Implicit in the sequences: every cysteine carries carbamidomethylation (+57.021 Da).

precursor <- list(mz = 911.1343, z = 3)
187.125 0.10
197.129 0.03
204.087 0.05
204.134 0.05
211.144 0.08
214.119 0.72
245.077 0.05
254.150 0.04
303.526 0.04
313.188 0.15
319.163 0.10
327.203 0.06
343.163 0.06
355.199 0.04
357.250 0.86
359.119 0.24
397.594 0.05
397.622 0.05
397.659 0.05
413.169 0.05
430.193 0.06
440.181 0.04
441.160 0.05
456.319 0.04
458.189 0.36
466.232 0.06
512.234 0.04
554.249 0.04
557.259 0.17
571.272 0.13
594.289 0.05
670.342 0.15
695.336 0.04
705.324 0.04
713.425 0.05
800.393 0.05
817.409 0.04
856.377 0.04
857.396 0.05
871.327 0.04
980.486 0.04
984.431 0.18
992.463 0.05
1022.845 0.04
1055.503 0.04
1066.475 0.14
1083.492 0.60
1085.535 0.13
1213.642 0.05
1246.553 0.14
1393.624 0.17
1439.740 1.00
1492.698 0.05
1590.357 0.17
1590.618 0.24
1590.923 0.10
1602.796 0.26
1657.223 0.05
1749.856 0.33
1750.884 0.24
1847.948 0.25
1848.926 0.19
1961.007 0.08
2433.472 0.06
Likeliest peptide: NVVDENVIVFYPEKNEEEQVPIK - high, 99%
PTMs: none
Molecular formula: C123H191N29O41
Calculated mass: 2730.3752 Da
Mass error: +2.1 ppm
Intensity explained: 54%
Bonds covered: 12 of 22
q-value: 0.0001
Taxon: Schistosoma mansoni
Precursor neutral mass: 2730.381 Da
Order not shown by the fragments: N1-V2, D4-E5, N6-I8, P12-E13, N15-E17, E18-Q19, P21-K23
Fragment annotation:
187.125 0.10 "n/a"
197.129 0.03 "internal VP"
204.087 0.05 "n/a"
204.134 0.05 "n/a"
211.144 0.08 "internal PI"
214.119 0.72 "b2+"
245.077 0.05 "internal DE"
254.150 0.04 "n/a"
303.526 0.04 "n/a"
313.188 0.15 "b3+"
319.163 0.10 "n/a"
327.203 0.06 "internal NVI"
343.163 0.06 "internal ENV"
355.199 0.04 "internal PEK"
357.250 0.86 "y3+"
359.119 0.24 "internal DEN"
397.594 0.05 "n/a"
397.622 0.05 "n/a"
397.659 0.05 "n/a"
413.169 0.05 "n/a"
430.193 0.06 "n/a"
440.181 0.04 "n/a"
441.160 0.05 "n/a"
456.319 0.04 "y4+"
458.189 0.36 "internal VDEN"
466.232 0.06 "n/a"
512.234 0.04 "n/a"
554.249 0.04 "n/a"
557.259 0.17 "b5+"
571.272 0.13 "n/a"
594.289 0.05 "n/a"
670.342 0.15 "n/a"
695.336 0.04 "n/a"
705.324 0.04 "n/a"
713.425 0.05 "y6+"
800.393 0.05 "n/a"
817.409 0.04 "n/a"
856.377 0.04 "n/a"
857.396 0.05 "n/a"
871.327 0.04 "n/a"
980.486 0.04 "n/a"
984.431 0.18 "n/a"
992.463 0.05 "n/a"
1022.845 0.04 "n/a"
1055.503 0.04 "n/a"
1066.475 0.14 "n/a"
1083.492 0.60 "n/a"
1085.535 0.13 "y9+"
1213.642 0.05 "y10+"
1246.553 0.14 "n/a"
1393.624 0.17 "n/a"
1439.740 1.00 "y12+"
1492.698 0.05 "n/a"
1590.357 0.17 "n/a"
1590.618 0.24 "n/a"
1590.923 0.10 "n/a"
1602.796 0.26 "y13+"
1657.223 0.05 "n/a"
1749.856 0.33 "y14+"
1750.884 0.24 "n/a"
1847.948 0.25 "n/a"
1848.926 0.19 "y15+"
1961.007 0.08 "n/a"
2433.472 0.06 "n/a"

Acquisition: The sample was obtained from Schistosoma mansoni. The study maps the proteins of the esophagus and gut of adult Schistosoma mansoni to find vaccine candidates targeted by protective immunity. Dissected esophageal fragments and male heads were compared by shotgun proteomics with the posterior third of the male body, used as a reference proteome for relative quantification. Experimental condition: material: esophageal fragment; time: adult, 45 days after mouse infection. Protease for the digest: trypsin.